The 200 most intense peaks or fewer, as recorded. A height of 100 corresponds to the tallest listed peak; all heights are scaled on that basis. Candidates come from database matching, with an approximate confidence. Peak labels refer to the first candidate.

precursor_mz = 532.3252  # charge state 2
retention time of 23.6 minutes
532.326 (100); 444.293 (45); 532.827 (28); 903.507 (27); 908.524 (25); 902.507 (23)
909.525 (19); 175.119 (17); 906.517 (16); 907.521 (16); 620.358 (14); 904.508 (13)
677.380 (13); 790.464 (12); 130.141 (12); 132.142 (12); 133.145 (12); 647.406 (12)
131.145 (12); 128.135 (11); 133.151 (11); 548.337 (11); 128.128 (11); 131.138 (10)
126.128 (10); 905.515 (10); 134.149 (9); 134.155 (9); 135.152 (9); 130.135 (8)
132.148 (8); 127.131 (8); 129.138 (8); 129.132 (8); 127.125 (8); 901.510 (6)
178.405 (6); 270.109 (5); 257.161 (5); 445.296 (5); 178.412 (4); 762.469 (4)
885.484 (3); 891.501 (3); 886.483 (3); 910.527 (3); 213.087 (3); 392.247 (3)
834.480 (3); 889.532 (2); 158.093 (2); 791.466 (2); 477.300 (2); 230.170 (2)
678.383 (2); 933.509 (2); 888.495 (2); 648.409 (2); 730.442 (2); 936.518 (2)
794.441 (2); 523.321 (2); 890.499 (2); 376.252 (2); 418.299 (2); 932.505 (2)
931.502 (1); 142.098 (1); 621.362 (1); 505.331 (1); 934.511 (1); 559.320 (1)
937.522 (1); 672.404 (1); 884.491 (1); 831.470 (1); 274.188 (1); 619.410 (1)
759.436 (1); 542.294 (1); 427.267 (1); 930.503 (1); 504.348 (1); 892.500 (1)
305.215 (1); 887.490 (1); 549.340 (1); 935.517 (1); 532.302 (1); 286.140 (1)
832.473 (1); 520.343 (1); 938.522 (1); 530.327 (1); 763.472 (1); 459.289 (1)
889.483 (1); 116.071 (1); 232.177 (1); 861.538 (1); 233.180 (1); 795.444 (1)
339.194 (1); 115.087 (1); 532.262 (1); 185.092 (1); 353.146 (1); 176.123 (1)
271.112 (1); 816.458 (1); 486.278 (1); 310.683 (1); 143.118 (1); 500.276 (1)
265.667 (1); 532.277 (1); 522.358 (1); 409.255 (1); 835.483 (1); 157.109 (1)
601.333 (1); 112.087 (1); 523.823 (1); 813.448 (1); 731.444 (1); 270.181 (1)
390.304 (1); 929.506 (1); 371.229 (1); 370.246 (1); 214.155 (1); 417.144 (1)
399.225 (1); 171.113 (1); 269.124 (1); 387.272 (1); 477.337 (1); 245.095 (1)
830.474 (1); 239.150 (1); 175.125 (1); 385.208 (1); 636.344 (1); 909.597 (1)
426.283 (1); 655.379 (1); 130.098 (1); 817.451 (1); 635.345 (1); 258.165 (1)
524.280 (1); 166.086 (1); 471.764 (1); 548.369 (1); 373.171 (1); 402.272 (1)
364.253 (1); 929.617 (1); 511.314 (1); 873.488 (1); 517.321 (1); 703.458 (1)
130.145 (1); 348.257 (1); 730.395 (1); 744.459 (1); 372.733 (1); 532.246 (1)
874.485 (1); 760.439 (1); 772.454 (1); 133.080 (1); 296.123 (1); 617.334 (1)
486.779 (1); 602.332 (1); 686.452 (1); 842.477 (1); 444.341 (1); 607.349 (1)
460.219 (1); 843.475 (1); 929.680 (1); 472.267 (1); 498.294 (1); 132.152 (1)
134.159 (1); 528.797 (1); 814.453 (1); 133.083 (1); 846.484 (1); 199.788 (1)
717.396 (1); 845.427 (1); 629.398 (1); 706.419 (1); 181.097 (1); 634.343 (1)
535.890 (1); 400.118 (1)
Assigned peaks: y1 (175.119); y2 (274.188); y3 (387.272); y4 (444.293); y5 (559.320); y6 (672.404); b1 (392.247); b2 (505.331); b3 (620.358); b4 (677.380); b5 (790.464); b6 (889.532); y1-H2O (157.109); y1-NH3 (158.093); y2-NH3 (257.161); y3-NH3 (370.246); y4-H2O (426.283); y4-NH3 (427.267); y5-NH3 (542.294); y6-NH3 (655.379); b5-H2O (772.454); a1 (364.253); a2 (477.337); a5 (762.469); a6 (861.538); parent-H2O++ (523.321); parent++ (532.326); internal GIV (270.181); internal LDG (286.140); internal DGIV (385.208); internal LDGI (399.225); imm. R-NH3 (112.087); whole tag (305.215); reporter (126.128); reporter (127.125); reporter (127.131); reporter (128.128); reporter (128.135); reporter (129.132); reporter (129.138); reporter (130.135); reporter (130.141); reporter (130.145); reporter (131.138); reporter (131.145); reporter (132.142); reporter (132.148); reporter (132.152); reporter (133.145); reporter (133.151); reporter (134.149); reporter (134.155); reporter (134.159); reporter (135.152); y1 isotope (176.123); y2-NH3 isotope (258.165); y4 isotope (445.296); parent-H2O++ isotope (523.823); parent++ isotope (532.827); b3 isotope (621.362); b4 isotope (678.383); a5 isotope (763.472); b5 isotope (791.466)
Call: [TMTpro]-SLDGIVR
Probability correct: 99%
Modifications: a TMTpro tag on the N-terminus | Backbone bonds with an ion: 6 of 6 | Source protein: Angio-associated migratory cell protein (AAMP, Q13685) | Location: 377-383 | Observed mass: 1062.636 Da | Specificity: one end was not made by the enzyme | Residues the ladder does not order: none

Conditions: Material from Homo sapiens was analysed. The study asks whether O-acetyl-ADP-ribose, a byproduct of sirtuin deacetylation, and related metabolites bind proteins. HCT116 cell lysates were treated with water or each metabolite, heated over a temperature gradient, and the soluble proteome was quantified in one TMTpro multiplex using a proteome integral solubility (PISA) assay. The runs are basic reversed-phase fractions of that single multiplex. Sample details: strain: HCT116; material: cell lysate; extract: soluble fraction after 48-58 °C heat gradient; multiplexed treatments: water control, O-acetyl-ADP-ribose, ADP-ribose, nicotinamide, NAD, AMP (1 mM each). Proteolysis: trypsin. Acquisition: HCD on Orbitrap Fusion Lumos.